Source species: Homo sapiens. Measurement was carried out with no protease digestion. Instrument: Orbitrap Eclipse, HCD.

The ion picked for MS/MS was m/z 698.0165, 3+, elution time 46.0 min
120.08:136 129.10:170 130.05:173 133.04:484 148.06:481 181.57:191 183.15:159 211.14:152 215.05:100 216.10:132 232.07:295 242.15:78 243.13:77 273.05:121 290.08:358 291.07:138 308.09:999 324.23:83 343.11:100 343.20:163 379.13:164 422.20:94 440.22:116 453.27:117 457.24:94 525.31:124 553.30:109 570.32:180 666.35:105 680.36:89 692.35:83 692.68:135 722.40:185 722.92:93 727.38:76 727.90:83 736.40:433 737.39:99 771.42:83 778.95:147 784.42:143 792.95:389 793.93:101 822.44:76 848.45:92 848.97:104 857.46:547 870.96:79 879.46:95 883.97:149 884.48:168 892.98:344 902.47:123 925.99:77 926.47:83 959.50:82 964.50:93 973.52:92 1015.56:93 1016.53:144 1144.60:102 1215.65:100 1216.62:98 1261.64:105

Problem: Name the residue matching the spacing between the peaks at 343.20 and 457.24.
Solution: The distance between the peaks is 114.04, which fits the residue mass of asparagine (N), 114.04.

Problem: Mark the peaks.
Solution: 130.05 y1-18, 133.04 immonium C(cam), 148.06 y1, 183.15 PL-28 internal, 211.14 PL internal, 216.10 TN internal, 232.07 AC(+57.02) internal, 242.15 b3, 243.13 LE internal, 290.08 y2-18, 308.09 y2, 324.23 PLL internal, 343.20 b4, 379.13 y3, 440.22 b5-17, 453.27 PLLE internal, 457.24 b5, 553.30 b6-17, 570.32 b6, 692.35 prec-17(3+), 727.90 b14-17(2+), 736.40 b14(2+), 784.42 b15-17(2+), 792.95 b15(2+), 848.45 b16-18(2+), 848.97 b16-17(2+), 857.46 b16(2+), 883.97 b17-18(2+), 884.48 b17-17(2+), 892.98 b17(2+), 964.50 b18-17(2+), 1261.64 b12

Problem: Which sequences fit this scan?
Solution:
- AGITNLKKC(+57.02)STSPLLEAC(+57.02)E - 99%

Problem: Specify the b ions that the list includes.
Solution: b3, b4, b5, b6, b12, b14, b15, b16 and b17.

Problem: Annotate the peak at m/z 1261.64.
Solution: The signal at m/z 1261.64 corresponds to b12, namely the first 12 residues (AGITNLKKCSTS), charge 1+.

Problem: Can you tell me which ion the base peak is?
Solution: m/z 308.09: y2, the last 2 residues (CE), charge 1+.